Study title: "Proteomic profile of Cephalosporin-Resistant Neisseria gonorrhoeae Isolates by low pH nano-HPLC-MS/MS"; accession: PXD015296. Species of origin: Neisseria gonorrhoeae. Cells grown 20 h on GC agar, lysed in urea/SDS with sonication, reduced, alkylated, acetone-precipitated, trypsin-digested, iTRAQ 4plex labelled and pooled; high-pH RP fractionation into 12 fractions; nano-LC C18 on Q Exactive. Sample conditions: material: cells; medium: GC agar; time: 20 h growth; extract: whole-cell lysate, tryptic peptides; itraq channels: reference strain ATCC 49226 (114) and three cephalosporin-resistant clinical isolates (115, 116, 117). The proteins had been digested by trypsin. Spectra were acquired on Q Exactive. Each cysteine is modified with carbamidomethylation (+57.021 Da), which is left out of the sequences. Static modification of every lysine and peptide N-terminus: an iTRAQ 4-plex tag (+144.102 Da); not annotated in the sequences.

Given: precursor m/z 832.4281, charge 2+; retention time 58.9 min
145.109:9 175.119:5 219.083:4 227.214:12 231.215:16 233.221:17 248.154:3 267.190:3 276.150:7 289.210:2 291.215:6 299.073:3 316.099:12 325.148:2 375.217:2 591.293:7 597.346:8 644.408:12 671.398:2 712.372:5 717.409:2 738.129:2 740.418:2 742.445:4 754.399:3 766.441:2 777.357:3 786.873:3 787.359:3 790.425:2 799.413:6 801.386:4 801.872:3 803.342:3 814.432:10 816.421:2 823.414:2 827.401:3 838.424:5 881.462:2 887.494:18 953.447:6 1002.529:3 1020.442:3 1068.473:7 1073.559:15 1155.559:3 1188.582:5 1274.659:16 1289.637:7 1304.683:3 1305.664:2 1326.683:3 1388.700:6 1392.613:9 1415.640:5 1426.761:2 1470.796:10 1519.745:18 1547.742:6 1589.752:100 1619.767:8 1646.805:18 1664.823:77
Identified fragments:
| m/z | ion |
|---|---|
| 175.119 | y1 |
| 644.408 | y6 |
| 887.494 | y9 |
| 1002.529 | y10 |
| 1073.559 | y11 |
| 1188.582 | y12 |
| 1289.637 | y13 |
| 1388.700 | y14 |
| 276.150 | b1 |
| 375.217 | b2 |
| 591.293 | b4 |
| 777.357 | b6 |
| 1020.442 | b9 |
| 248.154 | a1 |
| 823.414 | prec-H2O 2+ |
| 145.109 | whole tag |
ID: MVTDADGADISVAVR, 99%
PTMs: only the fixed ones
Formula: C66[13C]3H118N19[15N]O25S
Calculated monoisotopic mass: 1662.8369 Da
Mass error: +2.9 ppm
Bond coverage: 8 of 14
Residues the ladder does not order: G7-D9, I10-V14